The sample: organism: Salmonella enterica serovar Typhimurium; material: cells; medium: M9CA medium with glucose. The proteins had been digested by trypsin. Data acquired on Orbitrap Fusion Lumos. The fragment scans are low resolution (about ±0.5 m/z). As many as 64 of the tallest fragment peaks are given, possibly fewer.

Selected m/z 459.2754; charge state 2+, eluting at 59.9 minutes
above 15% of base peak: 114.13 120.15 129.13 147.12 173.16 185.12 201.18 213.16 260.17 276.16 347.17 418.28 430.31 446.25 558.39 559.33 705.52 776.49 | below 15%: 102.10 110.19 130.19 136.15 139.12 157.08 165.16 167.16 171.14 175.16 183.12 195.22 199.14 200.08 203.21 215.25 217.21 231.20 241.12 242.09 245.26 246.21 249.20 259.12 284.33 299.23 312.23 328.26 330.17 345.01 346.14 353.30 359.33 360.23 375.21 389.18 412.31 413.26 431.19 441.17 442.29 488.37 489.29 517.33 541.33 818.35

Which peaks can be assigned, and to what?
y1 +K (147.12); y2 +I (260.17); y3 +V (359.33); y4 +A (430.31); y5 +Q (558.39); y6 +F (705.52); y6++ (353.30); y7 +A (776.49); b2 +(ac)-VA (213.16); b3 +F (360.23); b4 +Q (488.37); b5 +A (559.33); y1-H2O (129.13); y4-H2O (412.31); y4-NH3 (413.26); b2-H2O (195.22); a1 (114.13); a2 (185.12); b5-H2O or y5-NH3 (541.33); imm(F) (120.15); y4 iso1 (431.19)

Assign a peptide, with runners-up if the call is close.
- (ac)-VAFQAVIK [0.85]

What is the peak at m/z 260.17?
The m/z 260.17 peak is y2, meaning the last 2 residues (IK), charge 1+.

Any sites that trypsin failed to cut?
None were missed.